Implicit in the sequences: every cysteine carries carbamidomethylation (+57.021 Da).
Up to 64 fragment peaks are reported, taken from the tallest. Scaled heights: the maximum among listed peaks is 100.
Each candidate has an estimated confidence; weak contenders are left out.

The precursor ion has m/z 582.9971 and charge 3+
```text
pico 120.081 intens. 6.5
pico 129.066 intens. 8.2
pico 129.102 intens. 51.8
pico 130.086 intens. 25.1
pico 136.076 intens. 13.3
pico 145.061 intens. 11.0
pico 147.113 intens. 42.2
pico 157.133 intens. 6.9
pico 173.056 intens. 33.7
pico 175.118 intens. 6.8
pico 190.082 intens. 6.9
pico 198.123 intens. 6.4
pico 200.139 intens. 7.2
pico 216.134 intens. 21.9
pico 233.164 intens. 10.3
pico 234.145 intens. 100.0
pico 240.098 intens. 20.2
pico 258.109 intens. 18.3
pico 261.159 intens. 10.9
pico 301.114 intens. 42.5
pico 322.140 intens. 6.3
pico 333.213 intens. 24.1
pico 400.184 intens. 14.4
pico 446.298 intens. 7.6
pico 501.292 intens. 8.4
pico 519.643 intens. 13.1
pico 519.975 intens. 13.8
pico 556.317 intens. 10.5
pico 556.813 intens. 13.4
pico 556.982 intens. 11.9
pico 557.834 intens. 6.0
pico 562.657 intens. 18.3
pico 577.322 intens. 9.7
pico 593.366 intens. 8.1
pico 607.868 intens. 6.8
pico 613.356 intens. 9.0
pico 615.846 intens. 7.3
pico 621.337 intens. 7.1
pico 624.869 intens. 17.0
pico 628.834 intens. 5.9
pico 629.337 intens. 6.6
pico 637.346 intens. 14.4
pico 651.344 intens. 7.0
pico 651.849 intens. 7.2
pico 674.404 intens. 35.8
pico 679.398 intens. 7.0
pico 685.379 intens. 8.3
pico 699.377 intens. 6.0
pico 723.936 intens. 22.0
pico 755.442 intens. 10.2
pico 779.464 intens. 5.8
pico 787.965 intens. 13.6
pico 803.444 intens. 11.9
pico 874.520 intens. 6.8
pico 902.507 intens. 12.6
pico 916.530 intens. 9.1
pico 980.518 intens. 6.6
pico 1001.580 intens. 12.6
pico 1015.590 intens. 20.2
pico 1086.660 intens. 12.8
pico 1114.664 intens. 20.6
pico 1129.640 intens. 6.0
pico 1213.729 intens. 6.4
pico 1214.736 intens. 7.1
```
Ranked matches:
1. (+43.01)-EQVVKREELFIVSK, probability 99%
Chemical formula: C78H131N21O24 | Precursor mass error: +1.1 ppm | Intensity explained: 56% | From protein: Aldo-keto reductase family 1 member B1 (AKR1B1, P15121) | Location: 65-78 | Protein's organism: Homo sapiens | Observed mass: 1745.969 Da | Residues the ladder does not order: K5-L9
Interpreted peaks:
- y2, 234.145
- y1-H2O, 129.102
- b2, 301.114
- y1, 147.113
- y11++, 674.404
- b1, 173.056
- y1-NH3, 130.086
- y3, 333.213
- y12++, 723.936
- y2-H2O, 216.134
- y10++, 624.869
- b3, 400.184
- y13++, 787.965
- a1, 145.061
- internal-LF, 261.159
- internal-LF-CO, 233.164
- prec-NH3+++, 577.322
- y5, 593.366
- y4, 446.298
- b10++ 13C, 651.849
- b10++, 651.344
- F immonium, 120.081
- b11-NH3++, 699.377

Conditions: The biological source of the sample is Homo sapiens. Peptides were produced with trypsin as the protease. Fragmented by HCD.